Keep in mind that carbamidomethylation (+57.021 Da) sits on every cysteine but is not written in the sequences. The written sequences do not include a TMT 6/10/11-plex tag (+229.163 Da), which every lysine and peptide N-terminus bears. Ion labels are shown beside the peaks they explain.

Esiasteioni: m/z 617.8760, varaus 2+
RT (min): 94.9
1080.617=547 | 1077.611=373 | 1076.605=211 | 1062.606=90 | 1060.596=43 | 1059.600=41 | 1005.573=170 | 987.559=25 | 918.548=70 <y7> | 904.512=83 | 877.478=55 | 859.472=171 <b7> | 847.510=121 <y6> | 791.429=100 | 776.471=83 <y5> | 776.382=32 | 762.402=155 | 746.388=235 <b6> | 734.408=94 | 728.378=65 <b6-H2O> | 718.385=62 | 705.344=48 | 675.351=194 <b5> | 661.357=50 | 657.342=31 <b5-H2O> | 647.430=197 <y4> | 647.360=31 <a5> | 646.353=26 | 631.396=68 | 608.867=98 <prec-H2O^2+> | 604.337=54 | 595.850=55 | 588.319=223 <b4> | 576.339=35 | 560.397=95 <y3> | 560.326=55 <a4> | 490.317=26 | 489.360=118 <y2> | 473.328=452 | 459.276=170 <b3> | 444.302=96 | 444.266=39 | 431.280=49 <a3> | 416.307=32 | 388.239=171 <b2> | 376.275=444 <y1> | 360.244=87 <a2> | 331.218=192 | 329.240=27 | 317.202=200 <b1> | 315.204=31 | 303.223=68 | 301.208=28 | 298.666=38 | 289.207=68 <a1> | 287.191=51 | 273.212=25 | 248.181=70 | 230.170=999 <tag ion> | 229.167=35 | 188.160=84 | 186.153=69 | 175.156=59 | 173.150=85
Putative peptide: SAAESALK
Estimated probability: 0.99
Modifications: only the fixed ones | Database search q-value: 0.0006 | Neutral mass: 1233.737 Da | Residues the ladder does not order: none

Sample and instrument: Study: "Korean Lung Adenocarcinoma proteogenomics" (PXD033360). The sample is from Homo sapiens. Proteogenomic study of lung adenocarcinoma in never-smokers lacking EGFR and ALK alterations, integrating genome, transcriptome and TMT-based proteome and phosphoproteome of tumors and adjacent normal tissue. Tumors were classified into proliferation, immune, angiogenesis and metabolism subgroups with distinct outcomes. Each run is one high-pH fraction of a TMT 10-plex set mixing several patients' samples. Sample conditions: material: lung tissue; clinical group: never-smoker lung adenocarcinoma without EGFR or ALK alteration; extract: tryptic peptides, high-pH reversed-phase fraction, global proteome; fraction: 10. The digestion used trypsin. MS2 spectra: HCD, acquired on Q Exactive.